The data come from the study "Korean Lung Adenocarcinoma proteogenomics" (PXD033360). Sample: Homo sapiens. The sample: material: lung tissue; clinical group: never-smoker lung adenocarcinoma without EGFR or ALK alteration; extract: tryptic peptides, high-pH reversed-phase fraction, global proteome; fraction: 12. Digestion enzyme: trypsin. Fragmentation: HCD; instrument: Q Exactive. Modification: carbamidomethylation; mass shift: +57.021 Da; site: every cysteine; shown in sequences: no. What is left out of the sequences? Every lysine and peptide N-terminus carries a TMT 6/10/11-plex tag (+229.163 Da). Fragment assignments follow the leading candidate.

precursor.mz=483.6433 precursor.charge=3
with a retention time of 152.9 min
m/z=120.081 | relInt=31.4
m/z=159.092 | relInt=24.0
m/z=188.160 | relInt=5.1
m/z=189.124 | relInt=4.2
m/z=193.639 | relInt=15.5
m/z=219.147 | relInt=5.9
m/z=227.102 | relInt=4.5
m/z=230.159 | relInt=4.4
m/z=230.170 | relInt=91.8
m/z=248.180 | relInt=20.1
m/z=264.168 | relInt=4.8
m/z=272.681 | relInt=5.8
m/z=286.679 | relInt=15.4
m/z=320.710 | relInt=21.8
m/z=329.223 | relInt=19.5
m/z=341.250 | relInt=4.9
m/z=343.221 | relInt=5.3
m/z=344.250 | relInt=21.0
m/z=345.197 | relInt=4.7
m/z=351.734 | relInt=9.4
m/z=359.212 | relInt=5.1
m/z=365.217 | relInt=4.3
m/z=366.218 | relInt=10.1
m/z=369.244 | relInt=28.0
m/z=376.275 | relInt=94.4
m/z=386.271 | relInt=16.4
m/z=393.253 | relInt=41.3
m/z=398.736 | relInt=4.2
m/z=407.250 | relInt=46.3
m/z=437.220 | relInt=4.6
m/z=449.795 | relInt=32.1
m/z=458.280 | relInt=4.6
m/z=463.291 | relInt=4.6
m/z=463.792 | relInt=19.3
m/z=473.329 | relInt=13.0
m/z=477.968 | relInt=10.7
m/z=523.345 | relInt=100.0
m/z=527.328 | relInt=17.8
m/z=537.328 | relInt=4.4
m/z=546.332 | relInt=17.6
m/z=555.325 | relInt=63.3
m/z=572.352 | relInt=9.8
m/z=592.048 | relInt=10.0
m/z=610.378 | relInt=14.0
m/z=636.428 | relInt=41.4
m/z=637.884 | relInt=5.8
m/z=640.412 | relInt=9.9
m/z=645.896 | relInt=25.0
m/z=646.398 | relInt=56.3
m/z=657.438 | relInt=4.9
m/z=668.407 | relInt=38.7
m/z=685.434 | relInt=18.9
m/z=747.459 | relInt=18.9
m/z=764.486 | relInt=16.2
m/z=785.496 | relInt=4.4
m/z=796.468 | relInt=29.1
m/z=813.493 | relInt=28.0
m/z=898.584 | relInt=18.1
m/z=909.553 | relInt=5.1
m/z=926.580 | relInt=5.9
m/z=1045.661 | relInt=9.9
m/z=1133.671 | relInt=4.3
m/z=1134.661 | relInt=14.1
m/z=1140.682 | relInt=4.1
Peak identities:
y1: 376.275
y2: 523.345
y3: 636.428
y4: 764.486
b1: 386.271
b1 2+: 193.639
b2: 572.352
b2 2+: 286.679
b3: 685.434
b3 2+: 343.221
b4: 813.493
b4 2+: 407.250
b5: 926.580
b5 2+: 463.792
b6 2+: 537.328
y4-NH3: 747.459
b2-NH3: 555.325
b3-NH3: 668.407
b4-NH3: 796.468
b4-NH3 2+: 398.736
b5-NH3: 909.553
a3: 657.438
a4: 785.496
a5: 898.584
precursor-NH3 3+: 477.968
immonium F: 120.081
immonium W: 159.092
whole tag: 230.170
Sequence: RWIQLFK
Est. probability: 99%
Calculated mass: 1447.9069 Da; Precursor error: +0.8 ppm; Explained intensity: 62%; Protein match: Ubiquitin-protein ligase E3C (UBE3C, Q15386); Protein's organism: Homo sapiens; Observed mass: 1447.908 Da